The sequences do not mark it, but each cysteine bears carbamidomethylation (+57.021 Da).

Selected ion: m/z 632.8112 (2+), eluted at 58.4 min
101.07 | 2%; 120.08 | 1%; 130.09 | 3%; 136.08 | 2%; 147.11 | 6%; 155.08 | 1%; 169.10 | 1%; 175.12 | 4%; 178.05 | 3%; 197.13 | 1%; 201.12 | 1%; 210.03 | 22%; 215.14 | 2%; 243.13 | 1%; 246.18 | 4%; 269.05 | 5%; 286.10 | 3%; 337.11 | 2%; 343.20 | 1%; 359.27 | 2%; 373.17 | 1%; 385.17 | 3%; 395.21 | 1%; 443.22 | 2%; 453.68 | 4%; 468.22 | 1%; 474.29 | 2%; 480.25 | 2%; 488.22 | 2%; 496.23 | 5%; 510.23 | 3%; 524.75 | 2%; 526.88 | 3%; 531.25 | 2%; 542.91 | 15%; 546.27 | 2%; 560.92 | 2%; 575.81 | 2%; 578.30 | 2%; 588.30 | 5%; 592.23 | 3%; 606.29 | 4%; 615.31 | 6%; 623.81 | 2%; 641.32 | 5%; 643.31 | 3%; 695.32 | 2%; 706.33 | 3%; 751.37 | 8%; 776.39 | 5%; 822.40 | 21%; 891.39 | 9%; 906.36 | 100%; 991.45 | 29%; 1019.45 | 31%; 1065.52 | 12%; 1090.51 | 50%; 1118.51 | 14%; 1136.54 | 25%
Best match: GAADKYYDLVK plus a sodium ion in place of a proton (+21.982 Da), site not determined (confidence 0.90)
Source protein: Uncharacterized protein (CHLRE_09g405500v5, A0A2K3DF70); Position in protein: 108-118
Peak identities: 101.07 = a2, 130.09 = y1-17, 136.08 = imm(Y), 147.11 = y1, 246.18 = y2, 359.27 = y3, 385.17 = b7^2+, 443.22 = b5, 453.68 = b8^2+, 510.23 = b9^2+, 524.75 = y8-17^2+, 592.23 = int(KYYD(+21.98)), 606.29 = b6, 623.81 = prec-18^2+, 641.32 = y5-18, 822.40 = y6, 906.36 = b8, 991.45 = a9, 1019.45 = b9, 1065.52 = y8, 1090.51 = a10, 1118.51 = b10, 1136.54 = y9

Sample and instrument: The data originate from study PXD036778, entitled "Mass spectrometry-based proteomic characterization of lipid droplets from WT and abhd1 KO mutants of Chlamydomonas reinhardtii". Sample source (organism): Chlamydomonas reinhardtii. Recorded for this sample: material: isolated lipid droplets; treatment: nitrogen starvation; genotype: wild type. The enzyme used for digestion was trypsin. Source instrument: Q Exactive HF.